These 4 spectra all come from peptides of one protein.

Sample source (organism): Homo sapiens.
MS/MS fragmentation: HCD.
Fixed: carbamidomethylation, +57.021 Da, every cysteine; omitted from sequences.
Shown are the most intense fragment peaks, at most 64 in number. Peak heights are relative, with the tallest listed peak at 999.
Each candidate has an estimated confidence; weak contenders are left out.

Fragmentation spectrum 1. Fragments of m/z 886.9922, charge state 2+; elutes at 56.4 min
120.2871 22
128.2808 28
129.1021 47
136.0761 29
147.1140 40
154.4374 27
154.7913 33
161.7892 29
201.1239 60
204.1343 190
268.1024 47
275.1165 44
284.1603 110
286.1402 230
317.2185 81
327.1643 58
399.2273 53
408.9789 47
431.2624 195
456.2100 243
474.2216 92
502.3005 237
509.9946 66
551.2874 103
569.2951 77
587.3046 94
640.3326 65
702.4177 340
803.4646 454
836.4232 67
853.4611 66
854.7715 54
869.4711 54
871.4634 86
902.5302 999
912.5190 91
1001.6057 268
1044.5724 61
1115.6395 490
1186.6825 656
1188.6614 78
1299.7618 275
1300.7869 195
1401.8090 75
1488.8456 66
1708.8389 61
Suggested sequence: GDLSTLANVVTSLANLGK - 0.99
Fragment annotation: 129.1021 = y1-H2O, 147.1140 = y1, 201.1239 = int(LS), 204.1343 = y2, 286.1402 = b3, 317.2185 = y3, 431.2624 = y4, 456.2100 = b5-H2O, 474.2216 = b5, 502.3005 = y5, 569.2951 = b6-H2O, 587.3046 = b6, 640.3326 = b7-H2O, 702.4177 = y7, 803.4646 = y8, 871.4634 = b9, 902.5302 = y9, 1001.6057 = y10, 1115.6395 = y11, 1186.6825 = y12, 1299.7618 = y13

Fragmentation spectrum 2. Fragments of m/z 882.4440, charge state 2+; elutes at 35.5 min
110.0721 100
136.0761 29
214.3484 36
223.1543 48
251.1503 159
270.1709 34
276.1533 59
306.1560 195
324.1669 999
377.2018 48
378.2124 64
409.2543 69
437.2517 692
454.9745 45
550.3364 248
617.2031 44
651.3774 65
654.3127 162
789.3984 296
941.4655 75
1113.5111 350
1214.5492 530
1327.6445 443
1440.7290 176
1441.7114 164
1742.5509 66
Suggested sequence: SVHLITGDSSINYTEK - 0.99
Fragment annotation: 110.0721 = immonium H, 136.0761 = immonium Y, 223.1543 = int(HL-CO), 251.1503 = int(HL), 276.1533 = y2, 306.1560 = b3-H2O, 324.1669 = b3, 377.2018 = y3, 409.2543 = a4, 437.2517 = b4, 550.3364 = b5, 651.3774 = b6, 654.3127 = y5, 789.3984 = y14++, 941.4655 = y8, 1113.5111 = y10, 1214.5492 = y11, 1327.6445 = y12, 1440.7290 = y13

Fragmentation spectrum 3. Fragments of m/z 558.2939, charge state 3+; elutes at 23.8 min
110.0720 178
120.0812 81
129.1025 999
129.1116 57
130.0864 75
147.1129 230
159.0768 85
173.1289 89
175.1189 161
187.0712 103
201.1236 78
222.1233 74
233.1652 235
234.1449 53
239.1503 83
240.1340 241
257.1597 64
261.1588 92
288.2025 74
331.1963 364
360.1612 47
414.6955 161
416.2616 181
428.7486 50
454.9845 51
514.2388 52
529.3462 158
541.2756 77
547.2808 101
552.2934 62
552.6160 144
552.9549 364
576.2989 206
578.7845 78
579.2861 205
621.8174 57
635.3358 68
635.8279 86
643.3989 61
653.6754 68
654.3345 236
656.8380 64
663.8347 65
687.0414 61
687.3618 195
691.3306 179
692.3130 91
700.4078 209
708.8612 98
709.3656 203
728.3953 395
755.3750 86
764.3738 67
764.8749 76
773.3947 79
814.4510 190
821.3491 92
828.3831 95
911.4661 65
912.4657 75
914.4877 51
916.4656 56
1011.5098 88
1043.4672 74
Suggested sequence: KQFILTNHDGSTPSK - 0.99
Fragment annotation: 110.0720 = immonium H, 120.0812 = immonium F, 129.1025 = y1-H2O, 130.0864 = y1-NH3, 147.1129 = y1, 234.1449 = y2, 239.1503 = b2-H2O, 240.1340 = b2-NH3, 257.1597 = b2, 331.1963 = y3, 414.6955 = y8++, 552.2934 = p-H2O+++, 552.6160 = p-NH3+++, 576.2989 = y6, 578.7845 = y11++, 691.3306 = y7, 708.8612 = y13++, 755.3750 = b14-NH3++, 764.3738 = y14-NH3++, 764.8749 = y14-NH3++ 13C, 828.3831 = y8, 1043.4672 = y10

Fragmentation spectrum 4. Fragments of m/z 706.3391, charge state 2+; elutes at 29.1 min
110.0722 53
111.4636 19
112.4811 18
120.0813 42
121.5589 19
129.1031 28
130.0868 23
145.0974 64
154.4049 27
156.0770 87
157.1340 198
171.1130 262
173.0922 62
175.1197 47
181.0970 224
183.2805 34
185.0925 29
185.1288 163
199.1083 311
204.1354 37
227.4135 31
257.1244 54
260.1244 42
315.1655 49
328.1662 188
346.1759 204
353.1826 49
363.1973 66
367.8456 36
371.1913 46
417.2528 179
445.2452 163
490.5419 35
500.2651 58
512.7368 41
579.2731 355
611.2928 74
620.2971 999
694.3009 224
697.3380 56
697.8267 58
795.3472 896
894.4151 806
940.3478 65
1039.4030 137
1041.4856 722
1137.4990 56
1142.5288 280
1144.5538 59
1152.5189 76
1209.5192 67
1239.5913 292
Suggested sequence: ATPTFVTDSESTR - 0.99
Fragment annotation: 120.0813 = immonium F, 145.0974 = a2, 171.1130 = int(TP-CO), 173.0922 = b2, 175.1197 = y1, 181.0970 = int(TP-H2O), 199.1083 = int(TP), 346.1759 = y3-NH3, 353.1826 = b4-H2O, 363.1973 = y3, 371.1913 = b4, 445.2452 = int(PTFV), 512.7368 = y9-NH3++, 579.2731 = y5, 611.2928 = y11-H2O++, 620.2971 = y11++, 694.3009 = y6, 697.3380 = p-H2O++, 697.8267 = p-NH3++, 795.3472 = y7, 894.4151 = y8, 1041.4856 = y9, 1142.5288 = y10, 1239.5913 = y11

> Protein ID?
Nuclear receptor subfamily 2 group C member 1 (NR2C1, P13056).

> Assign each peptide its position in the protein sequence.
KQFILTNHDGSTPSK (42-56), ATPTFVTDSESTR (219-231), GDLSTLANVVTSLANLGK (267-284), SVHLITGDSSINYTEK (349-364).

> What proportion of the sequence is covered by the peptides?
Sequence coverage is 10% (62 of 603 residues).